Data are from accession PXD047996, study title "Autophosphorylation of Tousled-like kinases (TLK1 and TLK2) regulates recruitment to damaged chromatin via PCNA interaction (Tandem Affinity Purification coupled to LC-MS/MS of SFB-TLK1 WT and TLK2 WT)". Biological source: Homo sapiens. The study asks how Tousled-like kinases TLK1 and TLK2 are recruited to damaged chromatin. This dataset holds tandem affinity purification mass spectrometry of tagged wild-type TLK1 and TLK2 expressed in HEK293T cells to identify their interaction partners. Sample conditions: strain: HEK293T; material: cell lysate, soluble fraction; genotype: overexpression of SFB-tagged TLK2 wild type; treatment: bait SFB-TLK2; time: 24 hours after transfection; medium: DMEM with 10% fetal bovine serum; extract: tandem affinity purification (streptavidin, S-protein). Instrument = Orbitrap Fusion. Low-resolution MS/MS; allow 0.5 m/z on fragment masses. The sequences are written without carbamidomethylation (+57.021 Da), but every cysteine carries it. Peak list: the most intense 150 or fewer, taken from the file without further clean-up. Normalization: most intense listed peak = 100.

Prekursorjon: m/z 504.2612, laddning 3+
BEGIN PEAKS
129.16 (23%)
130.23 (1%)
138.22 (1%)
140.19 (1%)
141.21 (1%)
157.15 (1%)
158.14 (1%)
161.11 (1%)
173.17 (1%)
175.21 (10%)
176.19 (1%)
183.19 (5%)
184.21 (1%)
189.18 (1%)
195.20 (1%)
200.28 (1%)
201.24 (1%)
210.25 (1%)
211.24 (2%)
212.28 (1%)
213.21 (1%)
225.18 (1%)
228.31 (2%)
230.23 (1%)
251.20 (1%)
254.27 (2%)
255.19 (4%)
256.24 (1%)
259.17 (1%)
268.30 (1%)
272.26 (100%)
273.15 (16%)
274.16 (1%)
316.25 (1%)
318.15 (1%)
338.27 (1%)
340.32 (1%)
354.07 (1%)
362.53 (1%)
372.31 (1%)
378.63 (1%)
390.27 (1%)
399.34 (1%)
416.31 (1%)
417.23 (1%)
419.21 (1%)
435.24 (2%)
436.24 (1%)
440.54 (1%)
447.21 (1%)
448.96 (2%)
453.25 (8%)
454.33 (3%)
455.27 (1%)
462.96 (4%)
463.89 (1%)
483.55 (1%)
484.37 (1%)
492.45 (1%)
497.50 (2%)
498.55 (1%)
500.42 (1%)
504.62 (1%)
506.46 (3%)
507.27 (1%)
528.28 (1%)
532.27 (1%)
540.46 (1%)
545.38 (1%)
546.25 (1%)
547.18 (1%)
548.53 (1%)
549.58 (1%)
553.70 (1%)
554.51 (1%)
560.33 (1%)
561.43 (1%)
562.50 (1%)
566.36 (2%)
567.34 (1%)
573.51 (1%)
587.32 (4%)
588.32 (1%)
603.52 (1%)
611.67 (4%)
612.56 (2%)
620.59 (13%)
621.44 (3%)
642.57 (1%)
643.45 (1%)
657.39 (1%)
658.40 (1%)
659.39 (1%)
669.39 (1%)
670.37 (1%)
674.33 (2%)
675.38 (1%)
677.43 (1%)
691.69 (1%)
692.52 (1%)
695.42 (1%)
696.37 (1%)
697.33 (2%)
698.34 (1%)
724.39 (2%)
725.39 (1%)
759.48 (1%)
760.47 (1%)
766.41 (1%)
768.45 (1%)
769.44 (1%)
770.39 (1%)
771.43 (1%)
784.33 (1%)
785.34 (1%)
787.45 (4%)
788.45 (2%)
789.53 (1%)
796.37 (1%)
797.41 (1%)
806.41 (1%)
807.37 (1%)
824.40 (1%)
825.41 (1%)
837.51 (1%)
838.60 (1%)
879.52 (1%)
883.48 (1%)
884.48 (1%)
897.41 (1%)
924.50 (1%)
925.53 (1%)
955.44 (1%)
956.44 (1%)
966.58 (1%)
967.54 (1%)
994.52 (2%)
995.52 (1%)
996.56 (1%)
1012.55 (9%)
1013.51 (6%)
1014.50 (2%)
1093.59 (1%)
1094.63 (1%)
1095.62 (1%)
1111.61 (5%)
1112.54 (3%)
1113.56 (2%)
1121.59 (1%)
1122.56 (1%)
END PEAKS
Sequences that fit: unknown